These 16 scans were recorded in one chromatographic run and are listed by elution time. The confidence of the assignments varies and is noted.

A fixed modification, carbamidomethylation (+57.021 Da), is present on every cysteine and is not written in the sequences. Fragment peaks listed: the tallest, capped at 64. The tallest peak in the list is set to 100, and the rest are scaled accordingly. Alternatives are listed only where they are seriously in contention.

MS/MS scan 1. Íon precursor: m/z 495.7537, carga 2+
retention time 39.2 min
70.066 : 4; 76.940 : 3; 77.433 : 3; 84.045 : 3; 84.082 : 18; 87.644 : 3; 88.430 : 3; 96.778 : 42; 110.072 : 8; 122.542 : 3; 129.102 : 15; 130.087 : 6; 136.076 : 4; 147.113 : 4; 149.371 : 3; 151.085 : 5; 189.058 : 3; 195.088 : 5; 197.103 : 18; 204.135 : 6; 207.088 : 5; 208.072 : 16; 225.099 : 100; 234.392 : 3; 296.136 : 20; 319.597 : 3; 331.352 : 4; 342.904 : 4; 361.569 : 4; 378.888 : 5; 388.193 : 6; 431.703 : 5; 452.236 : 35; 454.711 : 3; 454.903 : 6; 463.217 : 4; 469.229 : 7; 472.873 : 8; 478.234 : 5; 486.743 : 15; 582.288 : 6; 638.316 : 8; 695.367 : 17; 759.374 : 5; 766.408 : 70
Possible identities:
1) SHAIEQVGK, carrying a sodium ion in place of a proton (+21.982 Da) at an undetermined site [very likely]
Protein: Ketol-acid reductoisomerase (NADP(+)) (ilvC, P58256)
Residues: 467-475
Ion assignments: b2 (225.10), y7 (766.41), y8²⁺ (452.24), b3 (296.14), a2 (197.10), K-NH3 immonium (84.08), y6 (695.37), precursor-H2O²⁺ (486.74), y1-H2O (129.10), H immonium (110.07), y2 (204.14), y5 (582.29), y1-NH3 (130.09), b2-H2O (207.09), y1 (147.11), Q-NH3 immonium (84.05)

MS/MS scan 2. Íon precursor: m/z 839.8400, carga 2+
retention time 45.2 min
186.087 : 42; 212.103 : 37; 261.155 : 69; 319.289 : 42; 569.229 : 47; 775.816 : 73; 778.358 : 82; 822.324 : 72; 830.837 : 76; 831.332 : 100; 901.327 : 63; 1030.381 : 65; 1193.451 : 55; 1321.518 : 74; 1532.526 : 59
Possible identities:
1) GAAGTQYDDSNMGQNK + a sodium ion in place of a proton (+21.982 Da) (site open) [toss-up]
Ion assignments: precursor-NH3²⁺ (831.33), y7 (778.36), precursor-H2O²⁺ (830.84), y11 (1321.52), y14²⁺ (775.82), y2 (261.16), y9 (1030.38), b9 (901.33), y10 (1193.45), int. GQ (186.09)

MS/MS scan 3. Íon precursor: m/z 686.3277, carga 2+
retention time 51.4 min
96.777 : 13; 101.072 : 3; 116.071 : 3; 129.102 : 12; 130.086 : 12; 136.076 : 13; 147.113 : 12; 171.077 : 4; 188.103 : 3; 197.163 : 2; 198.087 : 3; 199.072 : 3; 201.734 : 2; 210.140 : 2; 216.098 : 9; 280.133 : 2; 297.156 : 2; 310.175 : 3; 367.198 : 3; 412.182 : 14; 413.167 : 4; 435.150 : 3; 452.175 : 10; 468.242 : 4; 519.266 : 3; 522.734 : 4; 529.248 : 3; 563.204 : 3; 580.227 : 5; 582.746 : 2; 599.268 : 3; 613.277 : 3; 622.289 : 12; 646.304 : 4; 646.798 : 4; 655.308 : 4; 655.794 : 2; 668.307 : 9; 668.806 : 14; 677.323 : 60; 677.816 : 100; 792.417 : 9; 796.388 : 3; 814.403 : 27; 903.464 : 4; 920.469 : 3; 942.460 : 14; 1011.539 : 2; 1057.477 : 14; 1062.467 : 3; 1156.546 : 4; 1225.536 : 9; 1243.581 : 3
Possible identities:
1) QSVDQPVQTGYK, carrying a sodium ion in place of a proton (+21.982 Da) at an undetermined site [very likely]
Protein: ATP synthase subunit alpha (atpA, P0ABB2)
Residues: 140-151
Ion assignments: precursor-NH3²⁺ (677.82), precursor-H2O²⁺ (677.32), y9 (1057.48), Y immonium (136.08), y1 (147.11), y1-H2O (129.10), y1-NH3 (130.09), y11²⁺ (622.29), b4 (452.18), b2 (216.10), b11 (1225.54), y7 (792.42), b5 (580.23), y10 (1156.55), y4 (468.24), y8-NH3 (903.46), b4-NH3 (435.15), y8 (920.47), b2-H2O (198.09), a2 (188.10), b5-NH3 (563.20), b10 (1062.47), y11 (1243.58), y9²⁺ (529.25), b2-NH3 (199.07), y3 (367.20), a1 (101.07), y2 (310.18), b3-H2O (297.16)

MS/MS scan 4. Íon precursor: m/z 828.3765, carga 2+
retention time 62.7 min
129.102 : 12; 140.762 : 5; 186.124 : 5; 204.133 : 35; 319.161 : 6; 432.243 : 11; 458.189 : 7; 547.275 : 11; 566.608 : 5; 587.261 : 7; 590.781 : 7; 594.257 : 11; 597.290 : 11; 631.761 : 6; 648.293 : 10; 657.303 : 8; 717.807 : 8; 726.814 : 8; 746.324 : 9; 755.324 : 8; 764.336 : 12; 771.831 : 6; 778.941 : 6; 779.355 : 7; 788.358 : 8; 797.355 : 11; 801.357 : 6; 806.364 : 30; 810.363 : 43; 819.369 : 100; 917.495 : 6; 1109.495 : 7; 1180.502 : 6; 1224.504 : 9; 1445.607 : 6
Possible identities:
1) LGGDDGKTEVVDIDGK with a calcium ion in place of two protons (+37.947 Da); the site is not settled [very likely]
Protein: Flagellin (fliC, P04949)
Residues: 361-376
Ion assignments: precursor-H2O²⁺ (819.37), y2 (204.13), y1-H2O (129.10), y4 (432.24), y5 (547.28), y12-H2O²⁺ (648.29), b12 (1224.50), b15-H2O²⁺ (746.32), b14-H2O²⁺ (717.81), y12²⁺ (657.30), b14²⁺ (726.81), b15²⁺ (755.32), b11 (1109.50), y11-H2O²⁺ (590.78), b5 (458.19), y3 (319.16), y15²⁺ (771.83), y2-H2O (186.12)

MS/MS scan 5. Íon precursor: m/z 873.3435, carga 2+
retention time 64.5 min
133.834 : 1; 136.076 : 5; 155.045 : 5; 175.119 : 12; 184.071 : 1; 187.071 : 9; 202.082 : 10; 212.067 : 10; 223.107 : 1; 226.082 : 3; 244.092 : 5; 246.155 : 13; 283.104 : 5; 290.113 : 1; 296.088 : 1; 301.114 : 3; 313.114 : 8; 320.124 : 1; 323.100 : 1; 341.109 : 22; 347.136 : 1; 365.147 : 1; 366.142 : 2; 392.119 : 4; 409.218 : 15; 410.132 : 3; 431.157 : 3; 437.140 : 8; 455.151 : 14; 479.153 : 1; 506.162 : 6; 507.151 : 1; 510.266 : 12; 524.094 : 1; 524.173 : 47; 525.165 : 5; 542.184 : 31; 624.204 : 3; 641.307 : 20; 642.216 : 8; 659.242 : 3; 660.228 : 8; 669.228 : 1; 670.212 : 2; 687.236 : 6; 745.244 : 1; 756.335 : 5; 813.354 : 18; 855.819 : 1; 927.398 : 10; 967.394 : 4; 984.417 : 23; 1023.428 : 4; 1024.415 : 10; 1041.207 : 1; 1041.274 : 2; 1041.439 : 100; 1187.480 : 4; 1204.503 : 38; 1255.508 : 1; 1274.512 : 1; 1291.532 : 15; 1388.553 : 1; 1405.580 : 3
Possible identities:
1) GN[-17.0265]GENSYGGNGDMTYAR [likely]
Ion assignments: y10 (1041.44), b6-H2O (524.17), y11 (1204.50), b6 (542.18), y9 (984.42), b4 (341.11), y5 (641.31), y7 (813.35), y3 (409.22), y12 (1291.53), b5 (455.15), y2 (246.16), y4 (510.27), y1 (175.12), int. NS (202.08), y10-NH3 (1024.42), y8 (927.40), b3 (212.07), int. GE (187.07), b5-H2O (437.14), a4 (313.11), b7-H2O (687.24), int. EN (244.09), Y immonium (136.08), int. GEN-H2O (283.10), b2 (155.05), y6 (756.34), y10-H2O (1023.43), y9-NH3 (967.39), y11-NH3 (1187.48), y13 (1405.58), int. EN-H2O (226.08), int. GEN (301.11), y13-NH3 (1388.55), a3 (184.07), y12-NH3 (1274.51), b8-NH3 (745.24), int. NSY (365.15), b4-H2O (323.10), int. NSY-H2O (347.14)

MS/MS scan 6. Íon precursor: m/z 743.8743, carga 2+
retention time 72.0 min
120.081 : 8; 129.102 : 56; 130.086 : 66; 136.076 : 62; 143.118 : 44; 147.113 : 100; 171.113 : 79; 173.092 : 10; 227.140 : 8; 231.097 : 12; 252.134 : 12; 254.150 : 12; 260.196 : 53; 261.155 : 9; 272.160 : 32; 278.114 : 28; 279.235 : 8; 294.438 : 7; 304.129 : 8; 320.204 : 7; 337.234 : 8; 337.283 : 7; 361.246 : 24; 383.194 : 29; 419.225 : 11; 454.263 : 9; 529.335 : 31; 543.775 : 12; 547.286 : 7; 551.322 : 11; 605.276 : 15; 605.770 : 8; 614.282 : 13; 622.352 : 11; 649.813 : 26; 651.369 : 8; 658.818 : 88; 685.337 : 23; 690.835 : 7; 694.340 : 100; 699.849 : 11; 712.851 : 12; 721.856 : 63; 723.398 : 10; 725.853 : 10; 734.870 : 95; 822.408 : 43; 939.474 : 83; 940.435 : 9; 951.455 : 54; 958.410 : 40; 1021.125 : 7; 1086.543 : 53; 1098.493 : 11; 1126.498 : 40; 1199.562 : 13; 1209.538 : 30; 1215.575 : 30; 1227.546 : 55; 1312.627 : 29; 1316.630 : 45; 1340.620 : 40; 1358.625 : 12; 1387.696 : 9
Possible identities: unidentified

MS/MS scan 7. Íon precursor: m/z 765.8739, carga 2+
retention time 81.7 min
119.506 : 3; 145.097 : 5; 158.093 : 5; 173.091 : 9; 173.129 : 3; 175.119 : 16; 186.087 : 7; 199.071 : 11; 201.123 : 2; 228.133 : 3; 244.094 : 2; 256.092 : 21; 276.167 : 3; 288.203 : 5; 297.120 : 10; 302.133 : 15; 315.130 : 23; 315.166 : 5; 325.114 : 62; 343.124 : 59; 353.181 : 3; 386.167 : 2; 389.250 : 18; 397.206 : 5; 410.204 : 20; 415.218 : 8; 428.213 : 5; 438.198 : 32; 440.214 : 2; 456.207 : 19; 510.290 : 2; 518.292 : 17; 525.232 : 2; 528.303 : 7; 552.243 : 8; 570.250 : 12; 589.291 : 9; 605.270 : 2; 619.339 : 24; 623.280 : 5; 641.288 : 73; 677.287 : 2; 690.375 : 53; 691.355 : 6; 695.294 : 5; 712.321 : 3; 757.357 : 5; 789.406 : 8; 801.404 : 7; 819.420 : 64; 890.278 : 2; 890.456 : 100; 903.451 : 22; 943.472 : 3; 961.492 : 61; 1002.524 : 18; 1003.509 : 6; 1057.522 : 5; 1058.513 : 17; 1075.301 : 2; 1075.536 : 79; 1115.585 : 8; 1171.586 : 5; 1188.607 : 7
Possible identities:
1) TN[-17.0265]GSLNAAEATETLR [likely]
Ion assignments: y8 (890.46), y10 (1075.54), b7 (641.29), y7 (819.42), b4-H2O (325.11), y9 (961.49), b4 (343.12), y6 (690.38), b5-H2O (438.20), y5 (619.34), a4 (315.13), b3 (256.09), b5 (456.21), y3 (389.25), y4 (518.29), y10-NH3 (1058.51), y1 (175.12), int. EAT (302.13), b6 (570.25), b2 (199.07), int. AT (173.09), b6-H2O (552.24), y7-H2O (801.40), int. NA (186.09), y2 (288.20), b8-NH3 (695.29), b7-H2O (623.28), int. SLN (315.17), int. AT-CO (145.10), y1-NH3 (158.09), y10-H2O (1057.52), precursor-NH3²⁺ (757.36), a5 (428.21), y11-NH3 (1171.59), int. LN (228.13), int. SL-CO (173.13), b8 (712.32), int. SL (201.12), int. NAAE (386.17)

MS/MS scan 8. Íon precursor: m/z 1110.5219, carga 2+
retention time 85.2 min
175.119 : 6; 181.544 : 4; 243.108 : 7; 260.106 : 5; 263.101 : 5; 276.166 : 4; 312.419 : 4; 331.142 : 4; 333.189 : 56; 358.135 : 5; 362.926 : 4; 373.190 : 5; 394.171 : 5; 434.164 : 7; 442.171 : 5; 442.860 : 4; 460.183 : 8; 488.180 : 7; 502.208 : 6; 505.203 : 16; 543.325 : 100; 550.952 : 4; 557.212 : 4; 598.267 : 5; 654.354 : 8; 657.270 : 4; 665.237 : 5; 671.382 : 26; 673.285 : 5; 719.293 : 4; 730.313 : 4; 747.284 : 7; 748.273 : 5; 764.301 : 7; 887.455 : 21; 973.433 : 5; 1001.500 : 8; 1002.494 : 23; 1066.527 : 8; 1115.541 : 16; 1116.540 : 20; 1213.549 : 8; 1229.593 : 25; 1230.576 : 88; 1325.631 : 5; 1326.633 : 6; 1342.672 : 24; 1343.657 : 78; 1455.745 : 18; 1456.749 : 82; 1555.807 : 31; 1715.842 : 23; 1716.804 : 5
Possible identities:
1) FDGNACVLLNNN[+0.9840]SEQPIGTR [toss-up]
2) FDGNACVLLN[+0.9840]NNSEQPIGTR [toss-up]
3) FDGNACVLLNN[+0.9840]NSEQPIGTR [long shot]
The peaks do not settle the modification site.
Protein: Large ribosomal subunit protein uL14 (rplN, P0ADY5)
Residues: 79-98
Ion assignments, assuming the first: y5 (543.33), y11 (1230.58), y13 (1456.75), y12 (1343.66), y3 (333.19), y14 (1555.81), y6 (671.38), y9 (1002.49), y15 (1715.84), y8 (887.46), y10 (1116.54), b5 (505.20), y11-NH3 (1213.55), y6-NH3 (654.35), int. GNA (243.11), b7 (764.30), b4 (434.16), b7-NH3 (747.28), b5-NH3 (488.18), y12-NH3 (1326.63), y1 (175.12), int. CVL (373.19), y12-H2O (1325.63), int. CV (260.11), b6 (665.24), b2 (263.10), int. DGNA (358.14), b9-NH3 (973.43), y2 (276.17), int. ACV (331.14)

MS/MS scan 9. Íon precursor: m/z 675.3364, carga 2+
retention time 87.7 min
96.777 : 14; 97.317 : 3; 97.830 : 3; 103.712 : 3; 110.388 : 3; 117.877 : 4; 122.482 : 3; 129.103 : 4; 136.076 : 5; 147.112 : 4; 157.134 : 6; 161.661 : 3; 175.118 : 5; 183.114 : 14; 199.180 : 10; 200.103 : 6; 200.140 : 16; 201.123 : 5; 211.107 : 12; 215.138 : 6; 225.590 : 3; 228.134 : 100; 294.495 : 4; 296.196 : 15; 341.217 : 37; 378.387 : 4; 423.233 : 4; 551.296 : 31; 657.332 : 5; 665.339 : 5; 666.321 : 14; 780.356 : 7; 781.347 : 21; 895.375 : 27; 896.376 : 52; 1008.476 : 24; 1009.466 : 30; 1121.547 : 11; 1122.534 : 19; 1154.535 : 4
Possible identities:
1) INLLDDN[+0.9840]QFTR [near certain]
Modified residues: deamidation on N7
Calculated monoisotopic mass: 1348.6623 Da
Protein: Outer membrane porin C (ompC, Q8XE41)
Residues: 339-349
Ion assignments: b2 (228.13), y7 (896.38), b3 (341.22), y4 (551.30), y8 (1009.47), y6 (781.35), y9 (1122.53), a2 (200.14), y5 (666.32), b2-NH3 (211.11), y1 (175.12), y3 (423.23)

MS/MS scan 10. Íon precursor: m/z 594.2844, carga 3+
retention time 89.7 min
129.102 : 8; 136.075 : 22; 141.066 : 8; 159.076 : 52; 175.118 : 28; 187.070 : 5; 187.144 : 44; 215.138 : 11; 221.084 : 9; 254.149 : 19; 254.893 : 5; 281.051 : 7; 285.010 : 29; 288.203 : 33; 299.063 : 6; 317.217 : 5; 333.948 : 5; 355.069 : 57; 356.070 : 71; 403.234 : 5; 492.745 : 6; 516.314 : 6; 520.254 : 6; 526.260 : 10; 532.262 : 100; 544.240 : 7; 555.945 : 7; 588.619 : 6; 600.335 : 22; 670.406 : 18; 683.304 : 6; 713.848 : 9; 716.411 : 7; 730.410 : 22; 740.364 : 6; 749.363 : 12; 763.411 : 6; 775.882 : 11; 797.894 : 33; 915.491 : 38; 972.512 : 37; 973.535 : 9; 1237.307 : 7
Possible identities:
1) DAPASISVITQEDLQR + a calcium ion in place of two protons (+37.947 Da) (site open) [long shot]
Ion assignments: y14³⁺ (532.26), a2 (159.08), y14²⁺ (797.89), y1 (175.12), y13²⁺ (749.36), y12²⁺ (713.85), y15³⁺ (555.95), precursor-NH3³⁺ (588.62), y13-H2O²⁺ (740.36), b2 (187.07)

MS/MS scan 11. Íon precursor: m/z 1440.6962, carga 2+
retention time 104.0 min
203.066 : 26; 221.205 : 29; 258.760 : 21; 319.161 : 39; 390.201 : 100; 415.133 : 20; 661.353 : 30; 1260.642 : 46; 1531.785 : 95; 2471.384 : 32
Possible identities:
1) TYDSADLNGGNLQTGLTAGGEALTAVAN[+0.9840]GK [toss-up]
Ion assignments: y4 (390.20), y17 (1531.79), y14 (1260.64), y3 (319.16), y7 (661.35), int. DS (203.07)

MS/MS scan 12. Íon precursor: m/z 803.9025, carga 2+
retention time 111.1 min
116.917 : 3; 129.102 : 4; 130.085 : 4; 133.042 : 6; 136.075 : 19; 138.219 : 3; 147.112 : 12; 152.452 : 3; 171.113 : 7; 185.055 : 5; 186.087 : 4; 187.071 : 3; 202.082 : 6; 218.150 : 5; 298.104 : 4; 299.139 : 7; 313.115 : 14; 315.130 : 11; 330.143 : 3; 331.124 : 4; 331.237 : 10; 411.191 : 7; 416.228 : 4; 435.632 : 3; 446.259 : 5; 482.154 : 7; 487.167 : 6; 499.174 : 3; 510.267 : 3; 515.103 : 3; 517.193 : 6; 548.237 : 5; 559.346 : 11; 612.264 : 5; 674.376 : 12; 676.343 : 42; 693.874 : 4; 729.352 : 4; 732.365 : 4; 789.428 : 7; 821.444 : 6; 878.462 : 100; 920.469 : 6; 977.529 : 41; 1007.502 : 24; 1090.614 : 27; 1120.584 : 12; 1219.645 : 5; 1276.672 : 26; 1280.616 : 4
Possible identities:
1) N[+0.9840]SQGELVGFDIDLAK [very likely]
2) NSQ[+0.9840]GELVGFDIDLAK [long shot]
The peaks do not settle the modification site.
Modified residues: deamidation on N1
Calculated monoisotopic mass: 1605.7886 Da
Protein: Histidine-binding periplasmic protein (hisJ, P0AEU2)
Residues: 43-57
Ion assignments, assuming the first: y8 (878.46), y9 (977.53), y10 (1090.61), y12 (1276.67), b3-H2O (313.12), y6 (674.38), y1 (147.11), y5 (559.35), int. QGE (315.13), y3 (331.24), b5 (517.19), y7 (821.44), y11 (1219.65), b6-H2O (612.26), y2 (218.15), b2-H2O (185.06), y4 (446.26), y1-H2O (129.10), y13-H2O²⁺ (693.87), int. QG (186.09), b7 (729.35), b3 (331.12), y1-NH3 (130.09), b5-H2O (499.17), int. GE (187.07)

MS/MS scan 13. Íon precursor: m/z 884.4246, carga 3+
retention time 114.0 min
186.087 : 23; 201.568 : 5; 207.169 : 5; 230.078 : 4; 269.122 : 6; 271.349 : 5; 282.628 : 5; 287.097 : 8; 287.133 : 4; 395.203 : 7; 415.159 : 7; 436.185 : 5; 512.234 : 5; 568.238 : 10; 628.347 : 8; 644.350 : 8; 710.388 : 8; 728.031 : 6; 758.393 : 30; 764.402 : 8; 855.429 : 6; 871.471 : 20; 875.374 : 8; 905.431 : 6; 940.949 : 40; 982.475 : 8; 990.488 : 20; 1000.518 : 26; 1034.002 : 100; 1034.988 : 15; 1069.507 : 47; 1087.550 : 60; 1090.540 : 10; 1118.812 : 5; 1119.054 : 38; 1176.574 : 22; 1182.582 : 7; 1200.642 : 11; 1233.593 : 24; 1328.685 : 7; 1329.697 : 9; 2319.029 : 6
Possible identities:
1) NANDGISVAQTTEGALSEINNNLQR + a sodium ion in place of a proton (+21.982 Da) (site open) [very likely]
Protein: Flagellin (fliC, P04949)
Residues: 67-91
Ion assignments: y19²⁺ (1034.00), y9 (1087.55), y17²⁺ (940.95), y21²⁺ (1119.05), y6 (758.39), y8 (1000.52), y23²⁺ (1233.59), b2 (186.09), y22²⁺ (1176.57), y7 (871.47), y18²⁺ (990.49), y10 (1200.64), y20²⁺ (1090.54), b6-NH3 (568.24), y12 iso1 (1329.70), y5 (644.35), int. NDG (287.10), y12 (1328.69), b4 (415.16), y16²⁺ (905.43), int. ND (230.08)

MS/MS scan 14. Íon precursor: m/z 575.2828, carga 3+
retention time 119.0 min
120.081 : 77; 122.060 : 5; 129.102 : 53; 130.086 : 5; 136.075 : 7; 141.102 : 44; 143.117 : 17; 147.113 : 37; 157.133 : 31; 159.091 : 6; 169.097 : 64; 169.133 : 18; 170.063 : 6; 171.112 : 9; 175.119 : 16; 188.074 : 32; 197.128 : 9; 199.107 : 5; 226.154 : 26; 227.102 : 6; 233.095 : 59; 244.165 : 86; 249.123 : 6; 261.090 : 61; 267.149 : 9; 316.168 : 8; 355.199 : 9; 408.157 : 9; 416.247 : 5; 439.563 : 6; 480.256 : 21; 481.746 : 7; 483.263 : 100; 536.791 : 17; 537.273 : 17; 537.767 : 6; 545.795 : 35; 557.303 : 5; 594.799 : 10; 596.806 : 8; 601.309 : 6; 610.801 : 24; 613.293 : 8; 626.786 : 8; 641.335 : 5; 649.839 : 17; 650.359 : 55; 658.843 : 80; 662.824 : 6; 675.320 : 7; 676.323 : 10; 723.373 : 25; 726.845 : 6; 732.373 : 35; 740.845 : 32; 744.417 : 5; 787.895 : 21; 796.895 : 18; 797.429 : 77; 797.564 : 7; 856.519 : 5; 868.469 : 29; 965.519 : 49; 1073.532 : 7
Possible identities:
1) MEFPEPVISIAVEPK with a potassium ion in place of a proton (+37.956 Da); the site is not settled [toss-up]
Ion assignments: y2 (244.17), y12²⁺ (658.84), F immonium (120.08), b2 (261.09), a2 (233.10), y1-H2O (129.10), y1 (147.11), y13²⁺ (732.37), y2-H2O (226.15), y13-H2O²⁺ (723.37), y14-H2O²⁺ (787.90), y14²⁺ (796.90), y12-H2O²⁺ (649.84), y3-H2O (355.20), b3 (408.16), y11-H2O²⁺ (601.31), y12³⁺ (439.56), y1-NH3 (130.09), y8 (856.52)

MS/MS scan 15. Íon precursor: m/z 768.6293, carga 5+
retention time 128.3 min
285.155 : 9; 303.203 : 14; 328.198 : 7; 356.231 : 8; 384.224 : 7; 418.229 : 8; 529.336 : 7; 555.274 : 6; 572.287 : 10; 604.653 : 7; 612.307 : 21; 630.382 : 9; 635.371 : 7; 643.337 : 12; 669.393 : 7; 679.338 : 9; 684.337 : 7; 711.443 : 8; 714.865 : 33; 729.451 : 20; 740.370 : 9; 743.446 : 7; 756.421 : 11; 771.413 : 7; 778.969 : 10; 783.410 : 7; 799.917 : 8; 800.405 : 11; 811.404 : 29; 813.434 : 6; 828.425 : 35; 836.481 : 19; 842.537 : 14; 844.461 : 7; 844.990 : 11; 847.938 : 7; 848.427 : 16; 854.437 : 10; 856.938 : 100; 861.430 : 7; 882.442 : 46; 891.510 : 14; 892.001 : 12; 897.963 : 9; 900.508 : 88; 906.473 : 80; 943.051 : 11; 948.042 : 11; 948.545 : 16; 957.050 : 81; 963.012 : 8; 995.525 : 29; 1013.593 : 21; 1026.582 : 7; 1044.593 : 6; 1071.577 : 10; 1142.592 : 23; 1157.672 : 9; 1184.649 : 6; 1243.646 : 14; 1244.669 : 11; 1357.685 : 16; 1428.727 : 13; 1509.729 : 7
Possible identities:
1) VSTKLTVLDSLSKIADQLIVGGGIANTFIAAQGHDVGK at M+2 [near certain]
Modified residues: none
Calculated monoisotopic mass: 3836.1048 Da
Protein: Phosphoglycerate kinase (pgk, Q8XD03)
Residues: 194-231
Ion assignments: y18²⁺ (856.94), b17²⁺ (900.51), b18²⁺ (957.05), y19²⁺ (906.47), y9 (882.44), y17²⁺ (828.43), y14²⁺ (714.87), y8 (811.40), y10 (995.53), y11 (1142.59), y6 (612.31), b19²⁺ (1013.59), b7 (729.45), b16²⁺ (836.48), y18-NH3²⁺ (848.43), y13 (1357.69), b18-NH3²⁺ (948.55), b8 (842.54), y12 (1243.65), y3 (303.20), b17-H2O²⁺ (891.51), y14 (1428.73), b17-NH3²⁺ (892.00), b18-H2O²⁺ (948.04), b15²⁺ (778.97), y19-NH3²⁺ (897.96), int. GGGI (285.16), b6 (630.38), y7 (740.37), b11 (1157.67), y16²⁺ (799.92), y20²⁺ (963.01), y4 (418.23), b7-H2O (711.44), y19³⁺ (604.65), b14²⁺ (743.45), b10-H2O (1026.58), y18-H2O²⁺ (847.94), b5 (529.34), int. IAAQ (384.22), y15²⁺ (771.41), b10 (1044.59)

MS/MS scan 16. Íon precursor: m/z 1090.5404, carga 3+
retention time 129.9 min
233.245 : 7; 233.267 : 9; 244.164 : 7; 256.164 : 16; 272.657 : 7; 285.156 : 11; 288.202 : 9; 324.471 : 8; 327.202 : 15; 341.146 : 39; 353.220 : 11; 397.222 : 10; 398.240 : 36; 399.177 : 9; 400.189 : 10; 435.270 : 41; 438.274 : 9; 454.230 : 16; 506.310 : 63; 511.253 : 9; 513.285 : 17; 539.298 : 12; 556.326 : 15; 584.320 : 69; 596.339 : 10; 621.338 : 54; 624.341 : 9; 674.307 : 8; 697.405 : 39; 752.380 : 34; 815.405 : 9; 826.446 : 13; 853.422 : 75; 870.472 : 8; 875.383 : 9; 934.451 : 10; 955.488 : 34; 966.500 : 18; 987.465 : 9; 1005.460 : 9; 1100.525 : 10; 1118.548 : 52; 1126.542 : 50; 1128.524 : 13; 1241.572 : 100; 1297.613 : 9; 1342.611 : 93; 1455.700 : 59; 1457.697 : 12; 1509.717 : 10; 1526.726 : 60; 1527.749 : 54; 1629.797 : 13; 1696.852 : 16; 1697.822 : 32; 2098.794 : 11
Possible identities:
1) AALAAWLEEYPDQLGIALTDCITMDAFLR at M+2 [very likely]
Modified residues: only the fixed ones
Calculated monoisotopic mass: 3266.5992 Da
Protein: Nicotinate phosphoribosyltransferase (pncB, Q8XDE8)
Residues: 239-267
Ion assignments: y10 (1241.57), y11 (1342.61), y7 (853.42), b6 (584.32), y4 (506.31), y13 (1526.73), y12 (1455.70), y5 (621.34), b10 (1118.55), y9 (1126.54), y3 (435.27), b7 (697.41), int. PDQ (341.15), b5 (398.24), b9 (955.49), y6 (752.38), y8 (966.50), int. PDQL (454.23), b3 (256.16), y15 (1696.85), a6 (556.33), b4 (327.20), b8 (826.45), y13-NH3 (1509.72), b10-H2O (1100.53), int. PDQLG (511.25), y2 (288.20)

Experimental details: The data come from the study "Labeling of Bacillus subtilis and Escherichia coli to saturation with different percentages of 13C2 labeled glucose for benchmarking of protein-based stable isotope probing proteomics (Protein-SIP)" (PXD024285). Species listed for the study: Escherichia coli and Bacillus subtilis subsp. subtilis 6051-HGW. Benchmark for protein-based stable isotope probing: Escherichia coli and Bacillus subtilis pure cultures were grown to saturation labeling with glucose in which 0 to 10% was replaced by single-carbon labeled 13C2 glucose (eight levels, triplicate cultures). Proteomes were measured to test algorithms estimating 13C content of peptides. Conditions of this sample: strain: K12; material: cells; medium: M9 minimal medium with glucose; treatment: glucose-2-13C labeling; dose: 0% 13C2 glucose (natural abundance). Protease used: trypsin. Instrument: Q Exactive Plus; fragmentation: HCD.